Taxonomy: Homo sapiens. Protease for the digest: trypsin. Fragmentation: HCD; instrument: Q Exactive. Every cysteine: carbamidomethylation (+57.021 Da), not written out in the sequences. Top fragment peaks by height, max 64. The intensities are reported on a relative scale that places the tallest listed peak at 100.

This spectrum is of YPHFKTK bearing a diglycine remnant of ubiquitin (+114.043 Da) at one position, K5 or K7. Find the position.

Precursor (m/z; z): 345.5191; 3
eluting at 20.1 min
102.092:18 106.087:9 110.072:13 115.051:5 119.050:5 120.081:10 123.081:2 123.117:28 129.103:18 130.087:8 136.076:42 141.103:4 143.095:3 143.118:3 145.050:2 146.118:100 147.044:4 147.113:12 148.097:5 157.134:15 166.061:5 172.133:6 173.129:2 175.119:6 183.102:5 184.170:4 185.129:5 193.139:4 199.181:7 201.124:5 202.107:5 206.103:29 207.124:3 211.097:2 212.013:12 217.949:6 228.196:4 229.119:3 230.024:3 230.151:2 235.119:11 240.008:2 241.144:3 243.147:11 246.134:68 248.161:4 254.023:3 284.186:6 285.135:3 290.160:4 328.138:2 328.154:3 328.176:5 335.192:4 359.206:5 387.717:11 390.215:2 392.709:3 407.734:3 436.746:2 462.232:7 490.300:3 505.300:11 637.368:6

For y1 at 147.113 and y2 at 248.161, K5 gives a match and placement on K7 gives none. Localized to K5: YPHFK[+114.0429]TK.

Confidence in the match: confident
Identified fragments:
ion	m/z
y1	147.113
y2	248.161
y3	490.300
y4	637.368
y5^2	387.717
y1-H2O	129.103
y1-NH3	130.087
y2-H2O	230.151
immonium H	110.072
immonium F	120.081
immonium Y	136.076